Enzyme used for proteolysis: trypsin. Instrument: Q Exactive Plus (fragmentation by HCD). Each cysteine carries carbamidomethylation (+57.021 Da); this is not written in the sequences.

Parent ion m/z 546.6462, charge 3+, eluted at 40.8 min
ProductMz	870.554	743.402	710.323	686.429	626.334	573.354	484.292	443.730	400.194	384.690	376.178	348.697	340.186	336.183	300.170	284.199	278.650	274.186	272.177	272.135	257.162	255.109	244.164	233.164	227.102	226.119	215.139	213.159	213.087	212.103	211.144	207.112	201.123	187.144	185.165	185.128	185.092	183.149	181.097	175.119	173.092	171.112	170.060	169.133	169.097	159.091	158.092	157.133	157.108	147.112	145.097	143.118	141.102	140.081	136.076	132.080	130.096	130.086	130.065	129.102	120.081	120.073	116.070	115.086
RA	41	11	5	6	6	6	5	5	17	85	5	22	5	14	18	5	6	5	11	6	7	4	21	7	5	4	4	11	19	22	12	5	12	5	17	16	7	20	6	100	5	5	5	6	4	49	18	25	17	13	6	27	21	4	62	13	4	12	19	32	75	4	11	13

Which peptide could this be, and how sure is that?
#1 RQDRPN(+0.98)AILWLVR 0.99

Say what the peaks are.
[(175.119, "y1"), (274.186, "y2"), (573.354, "y4"), (686.429, "y5"), (870.554, "y7"), (400.194, "b3"), (278.650, "b4²⁺"), (384.690, "b6²⁺"), (626.334, "b10²⁺"), (157.108, "y1-H2O"), (158.092, "y1-NH3"), (257.162, "y2-NH3"), (376.178, "b6-NH3²⁺"), (484.292, "AILW internal"), (159.091, "imm(W)")]

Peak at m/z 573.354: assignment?
That peak, m/z 573.354, is y4: the last 4 residues (WLVR), charge 1+.

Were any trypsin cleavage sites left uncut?
Total missed: 1 (after R1).

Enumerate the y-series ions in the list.
y1, y2, y4, y5 and y7.